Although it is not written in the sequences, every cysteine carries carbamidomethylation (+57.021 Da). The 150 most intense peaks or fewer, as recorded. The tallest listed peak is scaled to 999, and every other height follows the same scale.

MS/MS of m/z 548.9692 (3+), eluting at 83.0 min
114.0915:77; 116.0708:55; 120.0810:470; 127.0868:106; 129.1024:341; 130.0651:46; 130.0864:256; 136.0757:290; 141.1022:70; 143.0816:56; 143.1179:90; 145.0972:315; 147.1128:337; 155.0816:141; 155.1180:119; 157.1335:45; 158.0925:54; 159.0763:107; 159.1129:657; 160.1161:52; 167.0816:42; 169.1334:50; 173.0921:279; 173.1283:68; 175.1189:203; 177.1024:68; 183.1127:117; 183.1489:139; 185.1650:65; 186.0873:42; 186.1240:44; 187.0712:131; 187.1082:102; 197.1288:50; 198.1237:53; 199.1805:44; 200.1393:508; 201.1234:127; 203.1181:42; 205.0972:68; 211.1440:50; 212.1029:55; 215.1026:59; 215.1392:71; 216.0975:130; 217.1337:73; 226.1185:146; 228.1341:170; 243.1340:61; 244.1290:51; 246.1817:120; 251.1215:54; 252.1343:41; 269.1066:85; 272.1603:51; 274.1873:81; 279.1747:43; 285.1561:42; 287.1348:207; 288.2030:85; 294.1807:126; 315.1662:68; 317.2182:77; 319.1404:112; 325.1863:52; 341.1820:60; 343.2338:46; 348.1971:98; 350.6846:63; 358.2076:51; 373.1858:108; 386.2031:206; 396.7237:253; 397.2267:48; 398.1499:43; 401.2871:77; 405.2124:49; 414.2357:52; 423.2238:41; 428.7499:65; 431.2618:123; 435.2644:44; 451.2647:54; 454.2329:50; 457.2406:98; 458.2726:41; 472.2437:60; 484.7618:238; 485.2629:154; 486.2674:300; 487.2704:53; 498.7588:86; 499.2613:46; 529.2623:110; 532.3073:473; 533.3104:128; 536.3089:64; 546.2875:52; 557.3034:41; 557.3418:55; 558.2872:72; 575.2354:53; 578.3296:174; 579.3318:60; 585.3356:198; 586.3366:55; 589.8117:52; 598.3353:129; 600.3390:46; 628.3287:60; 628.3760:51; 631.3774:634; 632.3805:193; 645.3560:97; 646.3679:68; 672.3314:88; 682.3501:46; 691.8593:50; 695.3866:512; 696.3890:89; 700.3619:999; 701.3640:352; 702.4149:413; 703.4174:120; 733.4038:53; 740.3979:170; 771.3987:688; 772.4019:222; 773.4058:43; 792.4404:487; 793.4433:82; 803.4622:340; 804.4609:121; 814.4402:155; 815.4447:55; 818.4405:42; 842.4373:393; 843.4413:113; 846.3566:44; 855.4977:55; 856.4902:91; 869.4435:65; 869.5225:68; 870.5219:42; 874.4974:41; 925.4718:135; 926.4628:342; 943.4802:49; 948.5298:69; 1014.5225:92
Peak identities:
m/z 147.11: y1+ +K
m/z 246.18: y2+ +V
m/z 317.22: y3+ +A
m/z 159.11: y3++
m/z 431.26: y4+ +N
m/z 532.31: y5+ +T
m/z 631.38: y6+ +V
m/z 702.41: y7+ +A
m/z 803.46: y8+ +T
m/z 874.50: y9+ +A
m/z 373.19: b3+ +TRD
m/z 486.27: b4+ +L
m/z 585.34: b5+ +V
m/z 700.36: b6+ +D
m/z 350.68: b6++
m/z 771.40: b7+ +A
m/z 386.20: b7++
m/z 842.44: b8+ +A
m/z 943.48: b9+ +T
m/z 472.24: b9++
m/z 1014.52: b10+ +A
m/z 557.30: b11++ +V
m/z 129.10: y1-H2O+
m/z 130.09: y1-NH3+
m/z 414.24: y4-NH3+
m/z 856.49: y9-H2O+
m/z 428.75: y9-H2O++
m/z 682.35: b6-H2O+
m/z 925.47: b9-H2O+
m/z 926.46: b9-NH3+
m/z 498.76: b10-H2O++
m/z 458.27: a4+
m/z 557.34: a5+
m/z 814.44: a8+
m/z 143.08: AA internal
m/z 145.10: AT-CO internal
m/z 155.08: AT-H2O internal
m/z 158.09: NA-CO internal
m/z 159.08: DA-CO internal
m/z 173.09: AT internal
m/z 173.13: VT-CO internal
m/z 183.11: VT-H2O internal
m/z 186.09: NA internal
m/z 187.07: DA internal
m/z 187.11: VD-CO internal
m/z 201.12: VT internal
m/z 215.10: VD internal
m/z 216.10: TN internal
m/z 226.12: AAT-H2O internal
m/z 244.13: AAT internal
m/z 272.16: TAV internal
m/z 285.16: NAV internal
m/z 287.13: TNA internal
m/z 315.17: VTN internal
m/z 487.27: b4+ isotope
m/z 499.26: b10-H2O++ isotope
m/z 533.31: y5+ isotope
m/z 586.34: b5+ isotope
m/z 632.38: y6+ isotope
m/z 701.36: b6+ isotope
m/z 703.42: y7+ isotope
m/z 772.40: b7+ isotope
m/z 773.41: b7+ 2nd isotope
m/z 804.46: y8+ isotope
m/z 815.44: a8+ isotope
m/z 843.44: b8+ isotope
Likeliest peptide: TRDLVDAATAVTNAVK (confidence 99%)
Chemical formula: C69H121N21O25; Monoisotopic mass: 1643.8842 Da; Explained intensity: 59%; Species: Dicentrarchus labrax; Observed mass: 1643.886 Da

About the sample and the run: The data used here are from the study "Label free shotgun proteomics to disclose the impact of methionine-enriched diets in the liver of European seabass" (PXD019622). The sample was sourced from Dicentrarchus labrax. Sample details: material: liver; time: 85 days of feeding. enzyme=trypsin. The instrument in this experiment was Q Exactive.